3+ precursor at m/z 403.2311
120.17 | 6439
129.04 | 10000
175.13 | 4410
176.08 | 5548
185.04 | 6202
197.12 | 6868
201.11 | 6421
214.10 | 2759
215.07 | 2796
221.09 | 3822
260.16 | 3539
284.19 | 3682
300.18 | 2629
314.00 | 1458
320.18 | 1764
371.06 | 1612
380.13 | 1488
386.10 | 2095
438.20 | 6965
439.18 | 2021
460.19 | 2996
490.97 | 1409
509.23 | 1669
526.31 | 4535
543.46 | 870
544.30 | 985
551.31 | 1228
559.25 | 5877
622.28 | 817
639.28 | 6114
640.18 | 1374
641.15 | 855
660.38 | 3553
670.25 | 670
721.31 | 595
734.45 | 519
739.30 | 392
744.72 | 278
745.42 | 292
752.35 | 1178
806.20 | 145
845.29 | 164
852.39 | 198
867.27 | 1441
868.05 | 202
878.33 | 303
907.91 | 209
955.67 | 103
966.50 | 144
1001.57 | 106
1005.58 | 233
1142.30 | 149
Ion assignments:
- 129.04: y1-H2O
- 214.10: a2 or y5+++
- 284.19: y2
- 320.18: y5++
- 438.20: b4-H2O
- 439.18: b4-H2O isotope
- 509.23: y4-NH3
- 526.31: y4
- 551.31: b5-H2O
- 622.28: y5-NH3
- 639.28: y5
- 640.18: y5 isotope
- 752.35: y6
- 867.27: y7
- 966.50: y8
Call: QIVDILNQHK (confident)
Formula: C53H90N16O16
Calculated mass: 1206.6721 Da
Mass error: -0.5 ppm
Backbone bonds with an ion: 6 of 9
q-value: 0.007
Order taken from the database: Q1-I2, N7-Q8, H9-K10

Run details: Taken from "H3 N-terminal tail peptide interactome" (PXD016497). Organism of origin: Xenopus laevis. Sample details: material: egg extract; extract: biotinylated H3.3 N-terminal tail peptide pull-down, streptavidin beads. Protein digestion was performed with trypsin. Measured on Orbitrap Fusion (HCD). Expect fragment mass errors of up to 0.5 m/z.